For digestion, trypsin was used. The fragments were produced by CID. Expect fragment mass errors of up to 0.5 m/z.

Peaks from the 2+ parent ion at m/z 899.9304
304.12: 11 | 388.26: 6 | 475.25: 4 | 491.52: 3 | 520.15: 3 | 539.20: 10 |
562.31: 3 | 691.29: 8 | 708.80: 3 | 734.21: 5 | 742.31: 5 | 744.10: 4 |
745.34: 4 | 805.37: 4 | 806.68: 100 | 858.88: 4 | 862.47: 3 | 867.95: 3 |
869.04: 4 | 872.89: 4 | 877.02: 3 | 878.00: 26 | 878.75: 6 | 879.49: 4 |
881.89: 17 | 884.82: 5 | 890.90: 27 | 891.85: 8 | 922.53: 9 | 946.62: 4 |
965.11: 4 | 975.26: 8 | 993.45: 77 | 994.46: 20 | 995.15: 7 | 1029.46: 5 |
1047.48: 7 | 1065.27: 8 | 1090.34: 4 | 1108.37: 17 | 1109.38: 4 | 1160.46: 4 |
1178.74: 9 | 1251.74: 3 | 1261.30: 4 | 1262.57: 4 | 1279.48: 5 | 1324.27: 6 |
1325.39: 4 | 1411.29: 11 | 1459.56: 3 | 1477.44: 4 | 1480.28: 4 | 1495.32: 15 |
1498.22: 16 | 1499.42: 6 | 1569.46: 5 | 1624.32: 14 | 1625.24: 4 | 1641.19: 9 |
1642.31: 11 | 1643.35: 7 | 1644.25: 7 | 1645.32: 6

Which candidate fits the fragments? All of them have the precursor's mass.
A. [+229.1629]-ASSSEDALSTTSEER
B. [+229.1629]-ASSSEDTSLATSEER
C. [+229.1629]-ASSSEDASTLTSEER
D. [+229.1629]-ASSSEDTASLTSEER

C - [+229.1629]-ASSSEDASTLTSEER. Count the b and y ions that match: 18 for A, 18 for B, 20 for C and 18 for D.

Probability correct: 99%
Fragment assignments:
- y2, 304.12
- b2, 388.26
- b3, 475.25
- y4, 520.15
- b4, 562.31
- b5, 691.29
- y6, 734.21
- b6, 806.68
- prec-H2O++, 890.90
- y8, 922.53
- y9-H2O, 975.26
- y9, 993.45
- y9 M+1, 994.46
- b9-H2O, 1047.48
- b9, 1065.27
- y10-H2O, 1090.34
- y10, 1108.37
- y10 M+1, 1109.38
- b10-H2O, 1160.46
- b10, 1178.74
- b11, 1279.48
- y13, 1411.29
- b13, 1495.32